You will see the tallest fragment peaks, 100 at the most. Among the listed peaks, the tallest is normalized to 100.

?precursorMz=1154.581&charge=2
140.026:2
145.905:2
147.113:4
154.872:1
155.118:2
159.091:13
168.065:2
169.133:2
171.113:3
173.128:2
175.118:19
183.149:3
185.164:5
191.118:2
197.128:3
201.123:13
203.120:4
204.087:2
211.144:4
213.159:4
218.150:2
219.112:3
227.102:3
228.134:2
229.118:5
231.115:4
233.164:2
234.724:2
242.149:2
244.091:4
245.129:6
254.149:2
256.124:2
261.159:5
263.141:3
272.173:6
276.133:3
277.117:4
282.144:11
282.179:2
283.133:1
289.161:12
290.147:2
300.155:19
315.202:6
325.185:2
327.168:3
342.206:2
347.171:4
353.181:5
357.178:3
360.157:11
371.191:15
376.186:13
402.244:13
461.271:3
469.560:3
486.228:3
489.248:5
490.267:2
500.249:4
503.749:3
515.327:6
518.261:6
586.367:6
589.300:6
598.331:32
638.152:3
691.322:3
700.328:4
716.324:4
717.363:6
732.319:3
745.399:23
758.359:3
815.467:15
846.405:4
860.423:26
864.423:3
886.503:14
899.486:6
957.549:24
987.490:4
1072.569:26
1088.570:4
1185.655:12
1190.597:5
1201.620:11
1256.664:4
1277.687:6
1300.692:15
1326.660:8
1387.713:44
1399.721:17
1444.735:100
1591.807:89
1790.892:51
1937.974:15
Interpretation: EVAAFAQFGSDLDAATQALLNR
Chance of being right: 99%
Alternative assignments: nothing close
Calculated mass: 2307.1495 Da; Cleavages seen: 19 of 21
Labelled peaks: 175.118: y1, 289.161: y2, 402.244: y3, 515.327: y4, 586.367: y5, 815.467: y7, 886.503: y8, 957.549: y9, 1072.569: y10, 1185.655: y11, 1300.692: y12, 1387.713: y13, 1444.735: y14, 1591.807: y15, 860.423: y16²⁺, 1790.892: y17, 1937.974: y18, 229.118: b2, 300.155: b3, 371.191: b4, 518.261: b5, 589.300: b6, 717.363: b7, 864.423: b8, 282.144: b3-H2O, 353.181: b4-H2O, 500.249: b5-H2O, 700.328: b7-NH3, 846.405: b8-H2O, 201.123: a2, 490.267: a5, 171.113: internal VA, 191.118: internal AF-CO, 219.112: internal AF, 228.134: internal LN, 242.149: internal VAA, 276.133: internal QF, 290.147: internal AAF, 347.171: internal FAQ

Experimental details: The analysed material came from Arabidopsis thaliana. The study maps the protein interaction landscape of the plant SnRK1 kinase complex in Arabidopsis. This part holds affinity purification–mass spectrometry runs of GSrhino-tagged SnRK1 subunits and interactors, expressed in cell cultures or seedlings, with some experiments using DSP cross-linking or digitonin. The protease used was trypsin.